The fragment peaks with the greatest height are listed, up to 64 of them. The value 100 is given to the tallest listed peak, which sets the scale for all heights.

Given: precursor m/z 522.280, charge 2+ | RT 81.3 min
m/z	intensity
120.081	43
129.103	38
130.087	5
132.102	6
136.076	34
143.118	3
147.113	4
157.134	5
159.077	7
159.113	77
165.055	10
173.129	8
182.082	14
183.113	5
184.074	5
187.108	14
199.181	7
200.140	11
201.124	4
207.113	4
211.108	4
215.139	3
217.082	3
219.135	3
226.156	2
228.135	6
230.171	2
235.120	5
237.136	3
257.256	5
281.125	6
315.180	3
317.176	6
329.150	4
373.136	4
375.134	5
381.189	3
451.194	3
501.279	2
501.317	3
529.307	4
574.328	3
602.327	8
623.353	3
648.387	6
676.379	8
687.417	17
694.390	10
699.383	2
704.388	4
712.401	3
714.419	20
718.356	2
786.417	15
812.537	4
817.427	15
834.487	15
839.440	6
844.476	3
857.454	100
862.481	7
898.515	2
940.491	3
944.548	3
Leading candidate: SVASRTLFY
How sure: secure
Could also be: -
Modified residues: none
Formula: C48H74N12O14
Share of listed intensity explained: 56%
Bonds covered: 7 of 8
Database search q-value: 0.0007
Protein: Adhesion G-protein coupled receptor V1 (ADGRV1, Q8WXG9)
Taxon: Homo sapiens
Observed mass: 1042.545 Da
Stretches of unproven order: S1-V2
Peak labels:
120.081	43	Imm-F
129.103	38	?
130.087	5	?
132.102	6	?
136.076	34	Imm-Y
143.118	3	?
147.113	4	?
157.134	5	?
159.077	7	int. AS
159.113	77	a2
165.055	10	?
173.129	8	?
182.082	14	y1
183.113	5	?
184.074	5	?
187.108	14	b2
199.181	7	?
200.140	11	?
201.124	4	?
207.113	4	?
211.108	4	?
215.139	3	int. TL
217.082	3	?
219.135	3	?
226.156	2	?
228.135	6	?
230.171	2	?
235.120	5	?
237.136	3	?
257.256	5	?
281.125	6	?
315.180	3	int. ASR
317.176	6	?
329.150	4	y2
373.136	4	?
375.134	5	?
381.189	3	?
451.194	3	?
501.279	2	b5
501.317	3	?
529.307	4	?
574.328	3	a6
602.327	8	b6
623.353	3	?
648.387	6	?
676.379	8	?
687.417	17	?
694.390	10	?
699.383	2	y5
704.388	4	?
712.401	3	?
714.419	20	?
718.356	2	?
786.417	15	y6
812.537	4	?
817.427	15	?
834.487	15	a8
839.440	6	y7-H2O
844.476	3	b8-H2O
857.454	100	y7
862.481	7	b8
898.515	2	?
940.491	3	?
944.548	3	?

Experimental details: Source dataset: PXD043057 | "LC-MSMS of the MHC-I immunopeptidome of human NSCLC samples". The origin of the sample is Homo sapiens. Experimental condition: material: lung tumor tissue; clinical group: non-small cell lung carcinoma; extract: MHC class I immunoprecipitation (W6/32), eluted peptides. Protease: none. Mass spectrometer: orbitrap.